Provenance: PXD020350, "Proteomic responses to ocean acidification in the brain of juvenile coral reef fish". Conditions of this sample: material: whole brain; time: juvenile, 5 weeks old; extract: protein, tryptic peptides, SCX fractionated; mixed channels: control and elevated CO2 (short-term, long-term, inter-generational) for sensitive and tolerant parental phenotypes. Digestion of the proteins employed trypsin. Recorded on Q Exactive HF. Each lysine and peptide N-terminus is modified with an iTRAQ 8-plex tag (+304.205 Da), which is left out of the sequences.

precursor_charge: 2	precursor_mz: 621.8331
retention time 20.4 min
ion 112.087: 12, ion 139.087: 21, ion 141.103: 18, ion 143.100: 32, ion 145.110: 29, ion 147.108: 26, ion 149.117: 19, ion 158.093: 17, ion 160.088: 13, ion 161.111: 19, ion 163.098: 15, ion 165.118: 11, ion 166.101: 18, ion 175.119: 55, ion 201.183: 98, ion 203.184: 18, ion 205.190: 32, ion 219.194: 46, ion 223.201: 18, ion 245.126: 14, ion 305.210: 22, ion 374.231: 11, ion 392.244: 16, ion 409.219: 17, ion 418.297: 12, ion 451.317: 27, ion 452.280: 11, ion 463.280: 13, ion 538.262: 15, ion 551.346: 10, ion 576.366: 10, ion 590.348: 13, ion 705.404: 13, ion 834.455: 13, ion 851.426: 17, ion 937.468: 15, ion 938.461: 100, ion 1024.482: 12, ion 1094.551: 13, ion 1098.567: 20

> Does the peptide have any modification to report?
No, none to report.

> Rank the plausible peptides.
- SALEEFSR	99%

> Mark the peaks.
  175.119 y1 +R
  409.219 y3 +FS
  538.262 y4 +E
  851.426 y7 +ALE
  392.244 b1 +S
  463.280 b2 +A
  576.366 b3 +L
  705.404 b4 +E
  834.455 b5 +E
  158.093 y1-NH3
  245.126 y2-NH3
  112.087 immonium R-NH3

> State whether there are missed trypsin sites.
There are none.

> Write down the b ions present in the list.
b1, b2, b3, b4 and b5.

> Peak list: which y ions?
y1, y3, y4 and y7.

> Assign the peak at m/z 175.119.
The signal at m/z 175.119 corresponds to y1, namely the last residue (R), charge 1+.